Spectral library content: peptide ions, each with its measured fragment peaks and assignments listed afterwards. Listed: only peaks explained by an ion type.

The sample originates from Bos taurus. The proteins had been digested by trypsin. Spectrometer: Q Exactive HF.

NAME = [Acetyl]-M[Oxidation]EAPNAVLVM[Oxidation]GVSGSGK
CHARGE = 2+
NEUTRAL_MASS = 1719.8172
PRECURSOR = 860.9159
             Ion m/z    RelativeIntensity           Annotation
--------------------------------------------------------------
             190.053                  100                   b1
             255.097                   16             b2-CH4SO
             283.139                   26         internal-APN
             319.095                   85                   b2
             382.205                   26        internal-PNAV
             390.132                   30                   b3
             435.218                   18                   y5
             591.309                   16                   y7
             666.350                   21                y14++
             672.268                   19                   b6
             738.335                   18                   y8
             837.410                   19                   y9
             950.497                   41                  y10
            1049.562                   22                  y11
            1331.701                   55                  y14
P(correct): 99%

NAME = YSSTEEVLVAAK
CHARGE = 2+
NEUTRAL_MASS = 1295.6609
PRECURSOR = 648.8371
             Ion m/z    RelativeIntensity           Annotation
--------------------------------------------------------------
             129.102                    9               y1-H2O
             130.086                    4               y1-NH3
             136.076                  100                Imm-Y
             143.081                    4          internal-AA
             147.113                   13                   y1
             171.077                    3      internal-ST-H2O
             189.087                    4          internal-ST
             218.150                    8                   y2
             223.107                   47                   a2
             233.092                   15               b2-H2O
             251.103                   24                   b2
             289.186                   21                   y3
             320.126                   13               b3-H2O
             388.256                   12                   y4
             501.338                   13                   y5
             514.781                    4            y10-H2O++
             600.408                    9                   y6
             729.451                   24                   y7
             858.485                   17                   y8
             959.539                   13                   y9
            1046.568                   31                  y10
            1133.608                   15                  y11
P(correct): 99%